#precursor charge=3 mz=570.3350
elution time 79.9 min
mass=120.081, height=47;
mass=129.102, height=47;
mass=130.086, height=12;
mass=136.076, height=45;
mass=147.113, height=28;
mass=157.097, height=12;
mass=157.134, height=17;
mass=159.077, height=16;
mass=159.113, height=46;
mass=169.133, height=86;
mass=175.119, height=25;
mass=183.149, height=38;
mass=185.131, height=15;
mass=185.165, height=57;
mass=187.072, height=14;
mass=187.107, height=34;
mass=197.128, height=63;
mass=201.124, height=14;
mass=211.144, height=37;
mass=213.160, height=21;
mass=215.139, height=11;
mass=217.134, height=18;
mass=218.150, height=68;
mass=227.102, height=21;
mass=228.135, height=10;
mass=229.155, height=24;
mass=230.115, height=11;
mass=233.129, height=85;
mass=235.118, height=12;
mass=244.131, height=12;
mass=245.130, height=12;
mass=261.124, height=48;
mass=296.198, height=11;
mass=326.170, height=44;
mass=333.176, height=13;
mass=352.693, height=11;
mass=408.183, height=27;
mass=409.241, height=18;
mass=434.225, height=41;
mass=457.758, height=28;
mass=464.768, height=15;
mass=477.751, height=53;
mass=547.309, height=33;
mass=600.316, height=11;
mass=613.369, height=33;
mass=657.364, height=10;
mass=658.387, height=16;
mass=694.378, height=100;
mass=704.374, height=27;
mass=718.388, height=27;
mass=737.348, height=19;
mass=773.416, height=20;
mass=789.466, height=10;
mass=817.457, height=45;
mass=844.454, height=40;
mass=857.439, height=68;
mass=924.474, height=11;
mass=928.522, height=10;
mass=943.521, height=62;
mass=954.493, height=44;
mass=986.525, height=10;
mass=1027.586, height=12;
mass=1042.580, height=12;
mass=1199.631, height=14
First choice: LVALIDDDLKPEVIR 90%
Elemental formula: C77H133N19O24 | Monoisotopic mass: 1707.9771 Da | Error: +3.6 ppm | Bonds covered: 4 of 14 | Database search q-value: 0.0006 | Protein: Replication factor C (RF-C) subunit (RFC5, A0ABP0DUR5) | Residues: 299-313 | Order not fixed by the main ion series: L1-V2, A3-I5, D6-K10, P11-I14
Fragment annotation:
mass=120.081, height=47 (?);
mass=129.102, height=47 (?);
mass=130.086, height=12 (?);
mass=136.076, height=45 (?);
mass=147.113, height=28 (?);
mass=157.097, height=12 (?);
mass=157.134, height=17 (?);
mass=159.077, height=16 (?);
mass=159.113, height=46 (?);
mass=169.133, height=86 (?);
mass=175.119, height=25 (y1);
mass=183.149, height=38 (?);
mass=185.131, height=15 (?);
mass=185.165, height=57 (a2);
mass=187.072, height=14 (?);
mass=187.107, height=34 (?);
mass=197.128, height=63 (?);
mass=201.124, height=14 (?);
mass=211.144, height=37 (?);
mass=213.160, height=21 (b2);
mass=215.139, height=11 (?);
mass=217.134, height=18 (?);
mass=218.150, height=68 (?);
mass=227.102, height=21 (?);
mass=228.135, height=10 (?);
mass=229.155, height=24 (?);
mass=230.115, height=11 (?);
mass=233.129, height=85 (?);
mass=235.118, height=12 (?);
mass=244.131, height=12 (?);
mass=245.130, height=12 (?);
mass=261.124, height=48 (?);
mass=296.198, height=11 (?);
mass=326.170, height=44 (?);
mass=333.176, height=13 (?);
mass=352.693, height=11 (?);
mass=408.183, height=27 (?);
mass=409.241, height=18 (?);
mass=434.225, height=41 (?);
mass=457.758, height=28 (?);
mass=464.768, height=15 (?);
mass=477.751, height=53 (?);
mass=547.309, height=33 (?);
mass=600.316, height=11 (y10 2+);
mass=613.369, height=33 (y5);
mass=657.364, height=10 (?);
mass=658.387, height=16 (?);
mass=694.378, height=100 (?);
mass=704.374, height=27 (?);
mass=718.388, height=27 (?);
mass=737.348, height=19 (?);
mass=773.416, height=20 (?);
mass=789.466, height=10 (?);
mass=817.457, height=45 (?);
mass=844.454, height=40 (?);
mass=857.439, height=68 (?);
mass=924.474, height=11 (?);
mass=928.522, height=10 (?);
mass=943.521, height=62 (?);
mass=954.493, height=44 (?);
mass=986.525, height=10 (?);
mass=1027.586, height=12 (?);
mass=1042.580, height=12 (?);
mass=1199.631, height=14 (y10)

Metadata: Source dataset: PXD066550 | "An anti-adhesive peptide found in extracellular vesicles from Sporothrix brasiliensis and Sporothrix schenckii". The sample derives from Sporothrix sp. The digestion used trypsin. Fragment spectra were generated by HCD and measured on Orbitrap Exploris 480.